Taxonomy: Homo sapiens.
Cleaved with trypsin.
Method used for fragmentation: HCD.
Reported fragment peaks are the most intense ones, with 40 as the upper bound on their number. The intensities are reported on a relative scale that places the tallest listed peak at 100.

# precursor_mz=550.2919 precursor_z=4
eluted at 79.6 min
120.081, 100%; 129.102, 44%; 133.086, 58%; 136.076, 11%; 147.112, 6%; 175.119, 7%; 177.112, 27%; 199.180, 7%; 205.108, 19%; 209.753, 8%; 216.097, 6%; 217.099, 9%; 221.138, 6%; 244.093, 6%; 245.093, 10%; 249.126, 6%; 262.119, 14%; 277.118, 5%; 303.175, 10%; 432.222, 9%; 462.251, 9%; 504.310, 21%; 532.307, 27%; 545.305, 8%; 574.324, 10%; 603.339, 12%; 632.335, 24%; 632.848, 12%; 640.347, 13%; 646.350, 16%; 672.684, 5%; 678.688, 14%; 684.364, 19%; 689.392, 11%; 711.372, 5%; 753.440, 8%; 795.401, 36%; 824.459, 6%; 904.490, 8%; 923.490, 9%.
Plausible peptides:
  FNESSQKLDLLKYSLEQR, probability 99%
PTMs: none
Monoisotopic mass: 2197.1379 Da
Precursor error: +0.3 ppm
Cleavages seen: 14 of 17
Observed mass: 2197.138 Da
Fragment annotation:
175.119,y1
303.175,y2
432.222,y3
545.305,y4
632.335,y5
795.401,y6
923.490,y7
462.251,y7^2
632.848,y10^2
689.392,y11^2
753.440,y12^2
574.324,y14^3
904.490,y15^2
603.339,y15^3
646.350,y16^3
684.364,y17^3
262.119,b2
245.093,b2-NH3
216.097,internal SQ
244.093,internal NE
120.081,F immonium
136.076,Y immonium